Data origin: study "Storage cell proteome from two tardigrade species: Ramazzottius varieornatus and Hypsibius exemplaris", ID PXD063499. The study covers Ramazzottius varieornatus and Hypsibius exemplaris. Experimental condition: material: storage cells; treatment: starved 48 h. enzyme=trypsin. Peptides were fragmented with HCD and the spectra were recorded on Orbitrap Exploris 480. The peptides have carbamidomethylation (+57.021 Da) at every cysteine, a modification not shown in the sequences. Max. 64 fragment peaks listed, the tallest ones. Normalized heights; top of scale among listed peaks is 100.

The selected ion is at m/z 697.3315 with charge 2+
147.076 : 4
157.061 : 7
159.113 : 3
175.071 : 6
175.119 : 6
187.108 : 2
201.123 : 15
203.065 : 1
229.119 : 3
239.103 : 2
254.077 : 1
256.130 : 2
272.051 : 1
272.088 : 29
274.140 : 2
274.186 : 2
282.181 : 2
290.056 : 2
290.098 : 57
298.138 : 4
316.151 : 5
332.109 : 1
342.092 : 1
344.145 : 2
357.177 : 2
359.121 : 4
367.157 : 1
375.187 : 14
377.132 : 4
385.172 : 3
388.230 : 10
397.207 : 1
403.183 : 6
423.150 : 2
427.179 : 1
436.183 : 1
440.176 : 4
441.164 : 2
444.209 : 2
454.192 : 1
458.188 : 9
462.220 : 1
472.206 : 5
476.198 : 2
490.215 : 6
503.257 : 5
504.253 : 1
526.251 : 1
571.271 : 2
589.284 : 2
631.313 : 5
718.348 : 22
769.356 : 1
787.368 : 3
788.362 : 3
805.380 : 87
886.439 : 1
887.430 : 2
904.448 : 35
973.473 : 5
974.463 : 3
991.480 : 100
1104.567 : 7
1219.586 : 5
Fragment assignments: 175.119: y1, 274.186: y2, 388.230: y3, 503.257: y4, 631.313: y5, 718.348: y6, 805.380: y7, 904.448: y8, 991.480: y9, 1104.567: y10, 1219.586: y11, 175.071: b2, 290.098: b3, 403.183: b4, 490.215: b5, 589.284: b6, 787.368: y7-H2O, 886.439: y8-H2O, 887.430: y8-NH3, 973.473: y9-H2O, 974.463: y9-NH3, 157.061: b2-H2O, 272.088: b3-H2O, 385.172: b4-H2O, 472.206: b5-H2O, 571.271: b6-H2O, 147.076: a2, 375.187: a4, 462.220: a5, 159.113: int. SV-CO, 187.108: int. SV, 201.123: int. IS, 203.065: int. SD, 229.119: int. DI, 256.130: int. SVS-H2O, 274.140: int. SVS, 298.138: int. SDI-H2O, 316.151: int. SDI
Ranking:
1. SSDISVSSQDNVR, probability 0.99
PTMs: none | Matched intensity: 90% | Protein: Serpin domain-containing protein (RvY_14815-1, A0A1D1VSK1) | Position in protein: 31-43 | Species: Ramazzottius varieornatus